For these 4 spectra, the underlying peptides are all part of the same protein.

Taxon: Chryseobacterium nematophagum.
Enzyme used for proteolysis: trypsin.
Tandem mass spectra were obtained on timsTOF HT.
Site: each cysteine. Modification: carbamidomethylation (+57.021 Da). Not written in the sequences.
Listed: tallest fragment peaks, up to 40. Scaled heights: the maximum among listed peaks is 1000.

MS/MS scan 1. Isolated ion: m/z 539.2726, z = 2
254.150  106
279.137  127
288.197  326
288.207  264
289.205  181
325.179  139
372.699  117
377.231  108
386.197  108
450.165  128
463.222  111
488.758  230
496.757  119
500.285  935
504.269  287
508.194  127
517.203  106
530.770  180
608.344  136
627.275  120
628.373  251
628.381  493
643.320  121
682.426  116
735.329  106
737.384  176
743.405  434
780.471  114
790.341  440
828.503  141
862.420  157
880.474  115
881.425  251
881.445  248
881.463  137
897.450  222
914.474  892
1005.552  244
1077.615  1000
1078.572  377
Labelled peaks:
| m/z | ion |
|---|---|
| 288.207 | y2 |
| 450.165 | b4 |
| 500.285 | y4 |
| 628.381 | y5 |
| 743.405 | y6 |
| 790.341 | b7 |
| 897.450 | y8-NH3 |
| 914.474 | y8 |
Interpretation: YGNDKPDIR
Confidence: 99%
Could also be: nothing close

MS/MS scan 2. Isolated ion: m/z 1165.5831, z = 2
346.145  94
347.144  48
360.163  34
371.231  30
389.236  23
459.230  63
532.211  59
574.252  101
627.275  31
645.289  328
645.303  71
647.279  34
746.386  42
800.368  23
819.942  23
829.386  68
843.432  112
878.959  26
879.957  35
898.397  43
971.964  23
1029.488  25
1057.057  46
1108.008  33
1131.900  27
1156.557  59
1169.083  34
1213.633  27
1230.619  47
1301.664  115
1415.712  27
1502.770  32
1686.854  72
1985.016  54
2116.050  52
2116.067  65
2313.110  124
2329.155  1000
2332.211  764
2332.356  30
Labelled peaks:
| m/z | ion |
|---|---|
| 346.145 | b3 |
| 371.231 | y3-H2O |
| 389.236 | y3 |
| 459.230 | b4 |
| 574.252 | b5 |
| 627.275 | b6-H2O |
| 645.289 | b6 |
| 746.386 | y6 |
| 829.386 | b8 |
| 843.432 | y15²⁺ |
| 878.959 | y16²⁺ |
| 898.397 | b9-H2O |
| 1029.488 | b10 |
| 1156.557 | p-H2O²⁺ |
| 1230.619 | y10 |
| 1301.664 | y11 |
| 1985.016 | y18 |
| 2116.050 | y19 |
Interpretation: DVMIDAPSSIANEQLDELELK
Confidence: 99%
Could also be: nothing close

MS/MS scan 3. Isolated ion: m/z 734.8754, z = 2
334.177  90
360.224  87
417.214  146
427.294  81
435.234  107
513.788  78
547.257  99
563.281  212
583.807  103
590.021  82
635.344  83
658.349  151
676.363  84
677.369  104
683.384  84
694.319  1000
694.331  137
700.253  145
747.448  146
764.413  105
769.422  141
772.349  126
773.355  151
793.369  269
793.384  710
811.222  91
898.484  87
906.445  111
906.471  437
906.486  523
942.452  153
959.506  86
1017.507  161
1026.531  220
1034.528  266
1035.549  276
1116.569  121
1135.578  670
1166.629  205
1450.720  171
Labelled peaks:
| m/z | ion |
|---|---|
| 334.177 | b3 |
| 417.214 | b4-H2O |
| 547.257 | y4 |
| 563.281 | b5 |
| 658.349 | b6-H2O |
| 676.363 | b6 |
| 694.319 | y5 |
| 793.384 | y6 |
| 906.471 | y7 |
| 1017.507 | y8-NH3 |
| 1034.528 | y8 |
| 1135.578 | y9 |
Interpretation: YGITQLVFDQER
Confidence: 99%
Could also be: nothing close

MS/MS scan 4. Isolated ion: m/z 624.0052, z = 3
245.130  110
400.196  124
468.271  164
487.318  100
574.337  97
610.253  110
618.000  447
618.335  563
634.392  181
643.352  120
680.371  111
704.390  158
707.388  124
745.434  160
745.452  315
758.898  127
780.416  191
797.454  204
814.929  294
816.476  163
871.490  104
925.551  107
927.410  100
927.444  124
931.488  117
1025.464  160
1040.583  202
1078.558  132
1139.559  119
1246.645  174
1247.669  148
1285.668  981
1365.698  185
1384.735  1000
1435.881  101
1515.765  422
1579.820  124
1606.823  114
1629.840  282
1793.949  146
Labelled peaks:
| m/z | ion |
|---|---|
| 245.130 | LM internal |
| 468.271 | b4-H2O |
| 487.318 | y4 |
| 618.000 | p-H2O³⁺ |
| 618.335 | p-NH3³⁺ |
| 634.392 | y5 |
| 780.416 | y6-NH3 |
| 797.454 | y6 |
| 814.929 | y14²⁺ |
| 925.551 | y7 |
| 927.444 | b9-H2O |
| 1040.583 | y8 |
| 1285.668 | y11 |
| 1384.735 | y12 |
| 1515.765 | y13 |
| 1606.823 | b14-H2O |
Interpretation: QLLMVGGMDKYFQIVK
Confidence: 99%
Could also be: nothing close

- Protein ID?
  Aspartate--tRNA ligase (aspS, A0A3M7L5V3).

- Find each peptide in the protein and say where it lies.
  YGITQLVFDQER (43-54), QLLMVGGMDKYFQIVK (202-217), YGNDKPDIR (282-290), DVMIDAPSSIANEQLDELELK (559-579).

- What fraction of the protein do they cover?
  Sequence coverage is 10% (58 of 584 residues).